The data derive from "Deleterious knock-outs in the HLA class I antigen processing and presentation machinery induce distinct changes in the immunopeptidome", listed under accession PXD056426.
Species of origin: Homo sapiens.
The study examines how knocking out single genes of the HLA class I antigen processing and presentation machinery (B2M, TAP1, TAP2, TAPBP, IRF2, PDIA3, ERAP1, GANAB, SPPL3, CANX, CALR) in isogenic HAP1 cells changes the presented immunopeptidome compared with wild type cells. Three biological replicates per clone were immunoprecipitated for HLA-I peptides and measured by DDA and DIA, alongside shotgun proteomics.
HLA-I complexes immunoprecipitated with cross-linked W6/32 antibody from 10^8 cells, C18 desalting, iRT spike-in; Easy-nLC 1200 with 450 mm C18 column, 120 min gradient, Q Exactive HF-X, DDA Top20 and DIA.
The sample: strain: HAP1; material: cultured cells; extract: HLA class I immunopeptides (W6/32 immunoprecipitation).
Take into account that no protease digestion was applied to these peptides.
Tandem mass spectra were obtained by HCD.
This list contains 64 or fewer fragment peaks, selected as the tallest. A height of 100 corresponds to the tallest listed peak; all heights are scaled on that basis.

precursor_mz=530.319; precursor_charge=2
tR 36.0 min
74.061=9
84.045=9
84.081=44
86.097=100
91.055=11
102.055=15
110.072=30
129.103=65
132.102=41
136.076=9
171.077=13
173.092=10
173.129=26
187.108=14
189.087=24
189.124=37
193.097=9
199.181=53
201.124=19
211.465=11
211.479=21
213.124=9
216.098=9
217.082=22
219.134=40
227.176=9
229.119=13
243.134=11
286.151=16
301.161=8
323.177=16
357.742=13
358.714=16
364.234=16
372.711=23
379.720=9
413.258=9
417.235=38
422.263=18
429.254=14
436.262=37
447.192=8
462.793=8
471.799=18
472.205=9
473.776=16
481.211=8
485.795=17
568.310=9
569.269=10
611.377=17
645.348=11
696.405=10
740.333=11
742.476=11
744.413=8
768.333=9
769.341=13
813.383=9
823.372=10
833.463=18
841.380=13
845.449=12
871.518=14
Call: LLHKHIEVA
Posterior probability: 0.99
Modified residues: none; Monoisotopic mass: 1058.6237 Da; Cleavages seen: 7 of 8; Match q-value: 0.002; Source protein: Actin-binding protein WASF1 (WASF1, Q92558); Location: 220-228; Observed mass: 1058.623 Da; Order not shown by the fragments: H5-I6
Interpreted peaks: {"y2": 189.124, "y5": 568.310, "y6": 696.405, "y7": 833.463, "y7++": 417.235, "y8++": 473.776, "b2": 227.176, "b3": 364.234, "b6": 742.476, "b7": 871.518, "b7++": 436.262, "b8++": 485.795, "b5-H2O": 611.377, "a2": 199.181, "imm. E-H2O": 84.045, "imm. K-NH3": 84.081, "imm. L/I": 86.097, "imm. E": 102.055, "imm. H": 110.072}